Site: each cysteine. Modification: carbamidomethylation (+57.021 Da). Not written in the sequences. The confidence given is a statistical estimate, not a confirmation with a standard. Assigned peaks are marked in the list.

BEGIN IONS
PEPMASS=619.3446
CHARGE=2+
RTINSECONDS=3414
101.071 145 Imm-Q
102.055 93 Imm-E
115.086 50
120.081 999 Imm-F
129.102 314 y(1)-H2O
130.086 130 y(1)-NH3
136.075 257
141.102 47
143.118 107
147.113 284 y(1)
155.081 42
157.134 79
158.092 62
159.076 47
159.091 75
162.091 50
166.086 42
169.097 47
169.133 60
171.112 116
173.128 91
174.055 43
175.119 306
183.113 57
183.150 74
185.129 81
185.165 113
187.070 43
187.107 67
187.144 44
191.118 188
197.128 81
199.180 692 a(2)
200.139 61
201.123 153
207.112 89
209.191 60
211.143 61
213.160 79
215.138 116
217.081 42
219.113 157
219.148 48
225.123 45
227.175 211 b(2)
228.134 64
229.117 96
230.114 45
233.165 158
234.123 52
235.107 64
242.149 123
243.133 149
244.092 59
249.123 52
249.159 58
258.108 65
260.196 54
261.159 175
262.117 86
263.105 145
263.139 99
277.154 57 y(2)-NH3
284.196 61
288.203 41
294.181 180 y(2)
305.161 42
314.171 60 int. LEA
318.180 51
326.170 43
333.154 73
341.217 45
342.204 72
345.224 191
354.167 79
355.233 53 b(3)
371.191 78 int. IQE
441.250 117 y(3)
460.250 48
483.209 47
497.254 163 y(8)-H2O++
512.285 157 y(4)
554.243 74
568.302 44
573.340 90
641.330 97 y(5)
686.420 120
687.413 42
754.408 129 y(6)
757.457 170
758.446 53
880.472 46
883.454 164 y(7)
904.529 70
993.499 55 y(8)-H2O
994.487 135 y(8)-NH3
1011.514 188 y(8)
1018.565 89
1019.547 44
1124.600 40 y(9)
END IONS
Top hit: IIQELEAFFK
P(correct): 99%
Precursor error: -0.6 ppm; Backbone bonds with an ion: 9 of 9; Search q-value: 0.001; Measured neutral mass: 1236.675 Da; Order not shown by the fragments: none

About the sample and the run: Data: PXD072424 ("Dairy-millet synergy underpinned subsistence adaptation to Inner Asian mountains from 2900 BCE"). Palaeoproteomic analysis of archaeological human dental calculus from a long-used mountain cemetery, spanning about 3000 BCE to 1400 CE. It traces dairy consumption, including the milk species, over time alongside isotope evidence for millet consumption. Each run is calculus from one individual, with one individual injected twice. Digest: trypsin. Measured on Q Exactive HF.